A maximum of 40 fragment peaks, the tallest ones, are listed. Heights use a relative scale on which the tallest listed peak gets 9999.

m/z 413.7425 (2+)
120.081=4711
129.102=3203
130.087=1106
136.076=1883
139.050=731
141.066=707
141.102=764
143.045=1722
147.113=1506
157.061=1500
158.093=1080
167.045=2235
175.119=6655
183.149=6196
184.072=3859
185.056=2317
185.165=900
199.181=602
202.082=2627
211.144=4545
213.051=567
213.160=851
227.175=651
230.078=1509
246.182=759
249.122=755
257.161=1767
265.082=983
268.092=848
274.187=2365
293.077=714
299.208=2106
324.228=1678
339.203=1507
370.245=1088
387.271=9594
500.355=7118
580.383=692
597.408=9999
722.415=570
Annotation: 158.093 = y1-NH3; 175.119 = y1; 183.149 = internal PI-CO; 185.165 = internal IV-CO; 199.181 = internal II-CO; 202.082 = a2; 211.144 = internal PI; 213.051 = b2-NH3; 213.160 = internal IV; 227.175 = internal II; 230.078 = b2; 257.161 = y2-NH3; 274.187 = y2; 299.208 = y5^2; 324.228 = internal PII; 370.245 = y3-NH3; 387.271 = y3; 500.355 = y4; 580.383 = y5-NH3; 597.408 = y5
Top candidate: NDPIIVR
Conf.: confident, 99%
Elemental formula: C36H63N11O11 | Mass error: -0.5 ppm | Matched intensity: 66% | Cleavages seen: 5 of 6 | Protein match: Ankyrin repeat protein (TDE_2693, Q73J83) | Residues: 77-83 | Measured neutral mass: 825.470 Da | Residues the ladder does not order: N1-D2

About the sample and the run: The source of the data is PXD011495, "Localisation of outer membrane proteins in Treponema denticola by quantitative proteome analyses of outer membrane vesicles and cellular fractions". The sample was prepared from Treponema denticola ATCC 35405. Recorded for this sample: strain: ATCC 35405. Peptides were produced with trypsin as the protease. The peptides were measured on Q Exactive.